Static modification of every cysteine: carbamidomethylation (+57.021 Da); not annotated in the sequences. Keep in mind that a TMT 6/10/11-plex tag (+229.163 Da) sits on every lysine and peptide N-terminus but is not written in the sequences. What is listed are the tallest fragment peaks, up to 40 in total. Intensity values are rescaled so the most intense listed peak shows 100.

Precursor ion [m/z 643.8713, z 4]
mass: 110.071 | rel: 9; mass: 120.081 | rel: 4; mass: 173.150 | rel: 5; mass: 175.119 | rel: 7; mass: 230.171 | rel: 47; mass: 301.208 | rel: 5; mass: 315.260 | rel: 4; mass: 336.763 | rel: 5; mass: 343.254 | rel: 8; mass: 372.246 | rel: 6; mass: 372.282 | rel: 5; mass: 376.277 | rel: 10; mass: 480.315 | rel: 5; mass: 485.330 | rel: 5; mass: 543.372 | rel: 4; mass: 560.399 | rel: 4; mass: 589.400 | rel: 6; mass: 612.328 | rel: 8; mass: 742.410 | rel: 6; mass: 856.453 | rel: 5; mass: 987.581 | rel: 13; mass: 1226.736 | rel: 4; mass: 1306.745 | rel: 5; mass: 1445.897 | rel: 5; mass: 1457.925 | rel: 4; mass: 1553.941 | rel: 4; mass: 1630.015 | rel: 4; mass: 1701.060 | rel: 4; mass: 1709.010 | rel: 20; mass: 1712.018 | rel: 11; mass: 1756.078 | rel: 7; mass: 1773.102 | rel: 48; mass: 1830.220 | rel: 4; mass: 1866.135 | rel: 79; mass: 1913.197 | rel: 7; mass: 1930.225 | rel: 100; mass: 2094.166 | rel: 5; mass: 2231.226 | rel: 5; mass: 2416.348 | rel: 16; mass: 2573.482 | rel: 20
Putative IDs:
#1 LHFDNCVLKPATEGKR, 90%
Mods: only the fixed ones | Precursor error: -0.1 ppm | Intensity explained: 23% | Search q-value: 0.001 | Order taken from the database: F3-D4, C6-V7, L8-K9, P10-E13, G14-K15
Assignments: 110.07 H immonium | 120.08 F immonium | 175.12 y(1) | 230.17 tag ion | 315.26 a(1) | 343.25 b(1) | 480.32 b(2) | 589.40 y(3) | 742.41 b(4) | 856.45 b(5) | 987.58 y(7) | 1457.93 y(9)

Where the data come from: Sample origin: Homo sapiens. The sample: strain: iPSC line with NKX2-1 GFP and SFTPC tdTomato reporters; material: iPSC-derived alveolar epithelial type 2 cells; genotype: doxycycline-inducible KRAS G12D in AAVS1; extract: whole proteome; tmt mix: doxycycline vs vehicle. Protein cleavage by trypsin. For these measurements the instrument was Q Exactive HF-X. These are deconvoluted peaks, so an ion of higher charge, the precursor included, can appear at its 1+ m/z.